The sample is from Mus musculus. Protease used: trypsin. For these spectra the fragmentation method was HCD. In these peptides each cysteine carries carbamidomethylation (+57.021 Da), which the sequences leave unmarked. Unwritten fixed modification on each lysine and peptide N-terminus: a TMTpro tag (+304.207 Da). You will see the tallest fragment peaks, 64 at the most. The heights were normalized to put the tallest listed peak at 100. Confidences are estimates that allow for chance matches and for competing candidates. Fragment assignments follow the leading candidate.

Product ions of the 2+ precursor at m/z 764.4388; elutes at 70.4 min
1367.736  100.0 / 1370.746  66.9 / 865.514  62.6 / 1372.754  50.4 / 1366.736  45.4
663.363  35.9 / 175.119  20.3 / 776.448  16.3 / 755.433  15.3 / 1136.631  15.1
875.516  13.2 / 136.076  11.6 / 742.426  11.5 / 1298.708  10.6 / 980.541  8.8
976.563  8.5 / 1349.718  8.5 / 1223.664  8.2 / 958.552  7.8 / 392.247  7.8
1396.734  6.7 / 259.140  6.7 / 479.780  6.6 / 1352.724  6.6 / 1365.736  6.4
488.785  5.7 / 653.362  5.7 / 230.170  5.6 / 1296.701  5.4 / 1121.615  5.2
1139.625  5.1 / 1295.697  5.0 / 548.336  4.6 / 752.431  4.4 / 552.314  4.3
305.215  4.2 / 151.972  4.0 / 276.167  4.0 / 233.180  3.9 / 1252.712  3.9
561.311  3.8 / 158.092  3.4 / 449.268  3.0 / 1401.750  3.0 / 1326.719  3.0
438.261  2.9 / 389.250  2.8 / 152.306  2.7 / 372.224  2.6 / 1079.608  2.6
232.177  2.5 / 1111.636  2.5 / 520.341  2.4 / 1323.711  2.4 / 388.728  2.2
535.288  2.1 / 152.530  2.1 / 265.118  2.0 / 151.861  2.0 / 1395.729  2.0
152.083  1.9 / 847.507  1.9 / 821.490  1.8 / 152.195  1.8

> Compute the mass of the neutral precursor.
1526.863 Da, found by subtracting 1.00728 from the m/z and multiplying the difference by 2.

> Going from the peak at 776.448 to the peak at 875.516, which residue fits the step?
Peak-to-peak difference 99.068; matches valine (V), residue mass 99.068.

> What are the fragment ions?
175.12 [y1 +R] | 276.17 [y2 +T] | 389.25 [y3 +I] | 552.31 [y4 +Y] | 653.36 [y5 +T] | 752.43 [y6 +V] | 865.51 [y7 +L] | 980.54 [y8 +D] | 1079.61 [y9 +V] | 1136.63 [y10 +G] | 392.25 [b1 +S] | 449.27 [b2 +G] | 548.34 [b3 +V] | 663.36 [b4 +D] | 776.45 [b5 +L] | 875.52 [b6 +V] | 976.56 [b7 +T] | 1139.63 [b8 +Y] | 1252.71 [b9 +I] | 158.09 [y1-NH3] | 259.14 [y2-NH3] | 372.22 [y3-NH3] | 535.29 [y4-NH3] | 847.51 [y7-H2O] | 958.55 [b7-H2O] | 1121.62 [b8-H2O] | 520.34 [a3] | 1111.64 [a8] | 755.43 [precursor-H2O 2+] | 265.12 [int. TY] | 136.08 [Imm-Y] | 305.22 [intact tag]

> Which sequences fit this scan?
SGVDLVTYITR
Confidence in the match: 0.99

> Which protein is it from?
V-type proton ATPase subunit C 1 (Atp6v1c1, Q9Z1G3), residues 94 to 104.

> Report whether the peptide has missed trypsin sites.
The peptide contains none.

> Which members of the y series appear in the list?
y1, y2, y3, y4, y5, y6, y7, y8, y9 and y10.